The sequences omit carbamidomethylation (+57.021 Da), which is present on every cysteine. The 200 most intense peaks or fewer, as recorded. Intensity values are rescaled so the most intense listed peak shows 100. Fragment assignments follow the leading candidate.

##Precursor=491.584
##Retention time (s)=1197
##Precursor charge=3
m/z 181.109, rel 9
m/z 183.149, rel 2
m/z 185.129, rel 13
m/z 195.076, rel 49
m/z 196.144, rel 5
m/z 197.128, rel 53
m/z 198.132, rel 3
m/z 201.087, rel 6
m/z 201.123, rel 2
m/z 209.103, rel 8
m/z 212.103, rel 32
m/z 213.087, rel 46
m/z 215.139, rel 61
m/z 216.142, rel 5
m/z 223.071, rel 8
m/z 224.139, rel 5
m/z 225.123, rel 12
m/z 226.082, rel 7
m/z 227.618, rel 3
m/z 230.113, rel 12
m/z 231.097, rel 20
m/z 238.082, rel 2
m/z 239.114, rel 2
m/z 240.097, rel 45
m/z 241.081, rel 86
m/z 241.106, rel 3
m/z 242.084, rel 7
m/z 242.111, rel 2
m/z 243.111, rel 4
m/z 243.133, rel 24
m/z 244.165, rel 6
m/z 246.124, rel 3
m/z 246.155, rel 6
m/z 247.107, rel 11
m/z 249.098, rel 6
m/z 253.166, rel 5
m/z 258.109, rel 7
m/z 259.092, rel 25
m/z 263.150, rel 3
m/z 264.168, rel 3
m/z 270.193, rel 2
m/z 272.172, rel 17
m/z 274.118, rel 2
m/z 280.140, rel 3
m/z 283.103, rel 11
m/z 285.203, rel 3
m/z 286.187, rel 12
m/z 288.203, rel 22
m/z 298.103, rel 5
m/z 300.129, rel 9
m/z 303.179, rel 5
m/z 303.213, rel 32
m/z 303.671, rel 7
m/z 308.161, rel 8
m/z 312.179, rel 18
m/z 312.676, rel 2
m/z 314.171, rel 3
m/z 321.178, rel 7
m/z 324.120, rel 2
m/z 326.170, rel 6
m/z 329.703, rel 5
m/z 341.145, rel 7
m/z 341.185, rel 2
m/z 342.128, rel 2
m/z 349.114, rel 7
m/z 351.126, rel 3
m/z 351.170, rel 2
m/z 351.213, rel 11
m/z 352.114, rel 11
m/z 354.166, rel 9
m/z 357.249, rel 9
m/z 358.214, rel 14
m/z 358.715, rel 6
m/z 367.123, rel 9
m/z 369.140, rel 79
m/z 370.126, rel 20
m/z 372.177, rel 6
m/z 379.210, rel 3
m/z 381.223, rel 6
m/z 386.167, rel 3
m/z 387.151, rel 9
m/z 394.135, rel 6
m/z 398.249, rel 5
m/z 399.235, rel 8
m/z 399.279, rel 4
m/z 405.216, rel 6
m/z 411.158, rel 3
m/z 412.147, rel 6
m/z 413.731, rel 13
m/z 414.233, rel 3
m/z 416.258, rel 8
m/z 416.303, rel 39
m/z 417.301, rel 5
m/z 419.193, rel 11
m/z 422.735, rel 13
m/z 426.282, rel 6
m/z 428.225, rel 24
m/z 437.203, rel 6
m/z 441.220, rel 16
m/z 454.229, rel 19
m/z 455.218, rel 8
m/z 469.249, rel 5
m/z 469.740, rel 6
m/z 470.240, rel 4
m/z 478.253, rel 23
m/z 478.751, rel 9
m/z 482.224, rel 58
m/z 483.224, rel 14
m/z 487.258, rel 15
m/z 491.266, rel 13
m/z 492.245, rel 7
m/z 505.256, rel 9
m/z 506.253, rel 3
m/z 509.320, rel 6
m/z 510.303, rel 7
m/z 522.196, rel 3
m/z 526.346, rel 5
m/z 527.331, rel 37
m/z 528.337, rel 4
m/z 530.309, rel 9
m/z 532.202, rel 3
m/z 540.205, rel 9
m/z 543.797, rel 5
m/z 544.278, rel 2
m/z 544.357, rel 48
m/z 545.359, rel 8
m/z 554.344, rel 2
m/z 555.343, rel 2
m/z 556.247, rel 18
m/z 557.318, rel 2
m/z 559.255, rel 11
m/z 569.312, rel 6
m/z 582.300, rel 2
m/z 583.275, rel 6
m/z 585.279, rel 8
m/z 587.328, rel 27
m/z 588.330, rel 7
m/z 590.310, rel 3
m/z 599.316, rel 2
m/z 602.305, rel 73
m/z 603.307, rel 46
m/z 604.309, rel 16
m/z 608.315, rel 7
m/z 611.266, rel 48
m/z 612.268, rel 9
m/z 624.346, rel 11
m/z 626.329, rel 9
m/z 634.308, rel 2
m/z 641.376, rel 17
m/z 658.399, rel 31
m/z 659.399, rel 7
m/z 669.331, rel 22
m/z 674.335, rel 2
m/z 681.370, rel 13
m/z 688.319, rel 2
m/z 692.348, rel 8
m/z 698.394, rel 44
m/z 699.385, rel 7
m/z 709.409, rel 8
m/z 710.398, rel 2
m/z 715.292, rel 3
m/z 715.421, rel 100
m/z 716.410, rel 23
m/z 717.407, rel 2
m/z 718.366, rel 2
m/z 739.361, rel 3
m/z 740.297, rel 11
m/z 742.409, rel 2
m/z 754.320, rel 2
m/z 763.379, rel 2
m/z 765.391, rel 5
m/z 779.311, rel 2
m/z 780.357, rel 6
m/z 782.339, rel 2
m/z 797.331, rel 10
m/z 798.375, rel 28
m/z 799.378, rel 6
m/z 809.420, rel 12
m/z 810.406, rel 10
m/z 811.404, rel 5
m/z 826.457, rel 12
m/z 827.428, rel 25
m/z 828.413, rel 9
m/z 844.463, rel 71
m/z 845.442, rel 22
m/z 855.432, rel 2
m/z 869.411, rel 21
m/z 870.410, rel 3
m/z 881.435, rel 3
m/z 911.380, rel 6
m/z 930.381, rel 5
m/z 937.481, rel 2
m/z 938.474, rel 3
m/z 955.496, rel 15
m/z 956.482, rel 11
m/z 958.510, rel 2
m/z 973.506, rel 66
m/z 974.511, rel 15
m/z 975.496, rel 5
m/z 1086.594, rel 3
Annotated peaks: 303.21 y2 +RK, 544.36 y4 +QL, 658.40 y5 +N, 329.70 y5^2, 715.42 y6 +G, 358.21 y6^2, 844.46 y7 +E, 422.74 y7^2, 973.51 y8 +E, 487.26 y8^2, 1086.59 y9 +I, 543.80 y9^2, 608.32 y10^2 +E, 258.11 b2 +QE, 387.15 b3 +E, 285.20 y2-18, 286.19 y2-17, 526.35 y4-18, 527.33 y4-17, 264.17 y4-17^2, 641.38 y5-17, 698.39 y6-17, 826.46 y7-18, 413.73 y7-18^2, 955.50 y8-18, 956.48 y8-17, 478.25 y8-18^2, 599.32 y10-18^2, 240.10 b2-18, 241.08 b2-17, 369.14 b3-18, 370.13 b3-17, 482.22 b4-18, 611.27 b5-18, 797.33 b7-18, 911.38 b8-18, 230.11 a2, 215.14 internal-EI-28, 225.12 internal-EI-18, 231.10 internal-EE-28, 243.11 internal-NQ, 243.13 internal-EI, 259.09 internal-EE, 270.19 internal-LR, 300.13 internal-GNQ, 354.17 internal-EEI-18, 372.18 internal-EEI, 398.25 internal-QLR, 216.14 internal-EI-28 iso1, 242.08 b2-17 iso1, 358.72 y6^2 iso1, 414.23 y7-18^2 iso1, 478.75 y8-18^2 iso1, 483.22 b4-18 iso1, 528.34 y4-17 iso1, 545.36 y4 iso1, 612.27 b5-18 iso1, 659.40 y5 iso1, 974.51 y8 iso1
Peptide call: QEEIEEGNQLRK
Conf.: high, 99%
Modified residues: none | Formula: C60H101N19O24 | Cleavages seen: 8 of 11 | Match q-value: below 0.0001 | Protein: Cilia- and flagella-associated protein 45 (LMXM_10_1150, E9ANC5) | Precursor neutral mass: 1471.730 Da

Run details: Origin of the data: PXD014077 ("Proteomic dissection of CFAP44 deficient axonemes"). Sample species: Leishmania mexicana MHOM/GT/2001/U1103. The sample: strain: MHOM/GT/2001/U1103 Cas9 T7; material: flagellar skeletons (axonemes) of promastigotes; genotype: parental (Cas9 T7); extract: detergent- and salt-insoluble flagellar skeleton fraction. Enzyme: trypsin. Instrument and fragmentation method: Q Exactive, HCD.